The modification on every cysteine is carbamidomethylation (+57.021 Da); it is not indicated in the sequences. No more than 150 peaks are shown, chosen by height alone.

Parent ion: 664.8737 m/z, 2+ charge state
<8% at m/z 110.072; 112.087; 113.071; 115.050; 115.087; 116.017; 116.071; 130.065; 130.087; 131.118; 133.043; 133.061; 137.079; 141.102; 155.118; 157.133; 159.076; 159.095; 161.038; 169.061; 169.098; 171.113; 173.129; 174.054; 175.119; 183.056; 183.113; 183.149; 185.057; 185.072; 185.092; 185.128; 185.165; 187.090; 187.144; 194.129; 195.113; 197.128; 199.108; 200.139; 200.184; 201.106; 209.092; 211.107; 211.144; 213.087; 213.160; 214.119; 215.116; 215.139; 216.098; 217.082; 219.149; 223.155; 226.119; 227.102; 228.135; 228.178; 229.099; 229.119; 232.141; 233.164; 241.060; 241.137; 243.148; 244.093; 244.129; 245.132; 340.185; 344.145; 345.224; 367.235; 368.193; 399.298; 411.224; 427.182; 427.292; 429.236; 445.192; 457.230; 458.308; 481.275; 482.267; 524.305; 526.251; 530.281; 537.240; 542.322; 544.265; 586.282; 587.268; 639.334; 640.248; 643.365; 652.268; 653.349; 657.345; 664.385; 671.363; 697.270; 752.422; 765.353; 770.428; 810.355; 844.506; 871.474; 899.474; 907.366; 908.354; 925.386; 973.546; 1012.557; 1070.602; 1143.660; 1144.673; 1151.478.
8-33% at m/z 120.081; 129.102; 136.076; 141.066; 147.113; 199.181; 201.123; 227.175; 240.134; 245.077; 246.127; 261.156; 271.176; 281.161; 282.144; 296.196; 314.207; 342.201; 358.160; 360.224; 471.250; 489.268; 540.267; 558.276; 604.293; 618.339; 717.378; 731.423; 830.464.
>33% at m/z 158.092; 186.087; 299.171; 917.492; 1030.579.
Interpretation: NAILSLIDEVNK, 0.99
Modified residues: none
Calculated mass: 1327.7347 Da
Explained intensity: 67%
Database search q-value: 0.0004
Measured neutral mass: 1327.733 Da
Termini: one end was not made by the enzyme
Peak annotations: 299.171 b3, 186.087 b2, 158.092 a2, 1030.579 y9, 917.492 y8, 261.156 y2, 604.293 y5, 717.378 y6, 129.102 y1-H2O, 360.224 y3, 282.144 b3-NH3, 489.268 y4, 296.196 internal ILS-H2O, 199.181 internal IL-CO, 201.123 internal LS, 281.161 b3-H2O, 147.113 y1, 245.077 internal DE, 314.207 internal ILS, 830.464 y7, 358.160 internal IDE, 271.176 a3, 227.175 internal IL, 342.201 internal LID, 344.145 internal DEV, 130.087 y1-NH3, 229.119 internal ID, 244.129 y2-NH3, 173.129 internal LS-CO, 187.090 b2 iso1, 429.236 internal SLID, 157.133 internal AI-CO, 1143.660 y10, 185.128 internal AI, 159.095 a2 iso1, 427.292 internal ILSL, 183.113 internal LS-H2O, 457.230 internal IDEV, 1144.673 y10 iso1, 214.119 internal VN, 481.275 b5-H2O, 217.082 internal DE-CO, 587.268 y5-NH3, 586.282 y5-H2O, 169.061 b2-NH3, 200.184 internal IL-CO iso1, 245.132 y2-NH3 iso1, 228.178 internal IL iso1

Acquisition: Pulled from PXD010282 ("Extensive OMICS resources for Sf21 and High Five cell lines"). Species listed for the study: Spodoptera frugiperda and Trichoplusia ni. Recorded for this sample: strain: Sf21; material: cells; extract: tryptic peptides, high pH reversed-phase prefractionated; method: MaxQuant Andromeda peak list, HCD FTMS. Proteins were cut into peptides with trypsin. Fragments with a clear isotope pattern were recalculated as singly charged ions.